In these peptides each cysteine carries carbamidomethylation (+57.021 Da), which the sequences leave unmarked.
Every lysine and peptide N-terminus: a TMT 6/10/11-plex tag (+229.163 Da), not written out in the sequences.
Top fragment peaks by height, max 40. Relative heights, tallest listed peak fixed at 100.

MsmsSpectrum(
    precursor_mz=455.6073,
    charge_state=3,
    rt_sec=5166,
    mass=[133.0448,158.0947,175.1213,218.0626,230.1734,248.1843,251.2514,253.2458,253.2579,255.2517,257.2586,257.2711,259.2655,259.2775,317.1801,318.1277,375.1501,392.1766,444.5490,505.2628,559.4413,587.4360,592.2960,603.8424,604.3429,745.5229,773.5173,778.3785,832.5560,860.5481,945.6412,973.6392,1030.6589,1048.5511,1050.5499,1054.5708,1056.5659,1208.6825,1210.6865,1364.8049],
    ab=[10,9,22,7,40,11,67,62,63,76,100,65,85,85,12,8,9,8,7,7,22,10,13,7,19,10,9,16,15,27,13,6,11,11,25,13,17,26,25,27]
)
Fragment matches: 175.1213 = y1 +R, 392.1766 = y3 +GC, 505.2628 = y4 +L, 592.2960 = y5 +S, 778.3785 = y6 +W, 587.4360 = b1 +K, 773.5173 = b2 +W, 860.5481 = b3 +S, 973.6392 = b4 +L, 1030.6589 = b5 +G, 158.0947 = y1-NH3, 318.1277 = y2-NH3, 375.1501 = y3-NH3, 559.4413 = a1, 745.5229 = a2, 832.5560 = a3, 945.6412 = a4, 1364.8049 = precursor, 133.0448 = C(cam) immonium, 230.1734 = tag ion
Candidate: KWSLGCR, probability 0.90
Modified residues: only the fixed ones
Monoisotopic mass: 1363.7800 Da
Precursor error: +14.7 ppm
Intensity explained: 27%
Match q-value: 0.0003
Protein's organism: Mytilus galloprovincialis
Measured neutral mass: 1363.800 Da

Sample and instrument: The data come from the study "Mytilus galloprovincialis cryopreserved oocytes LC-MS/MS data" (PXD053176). Sample source (organism): Mytilus galloprovincialis. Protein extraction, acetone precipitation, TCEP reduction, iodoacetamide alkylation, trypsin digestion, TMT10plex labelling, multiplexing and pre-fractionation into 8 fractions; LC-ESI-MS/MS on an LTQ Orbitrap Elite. Conditions of this sample: material: oocytes; multiplexed conditions: seawater control, DMSO 1.5 M, ethylene glycol 1.5 M, each cryoprotectant with flash freezing or monitored slow freezing; fraction: 8. Peptides were generated by digestion with trypsin. These spectra were measured on LTQ Orbitrap Elite.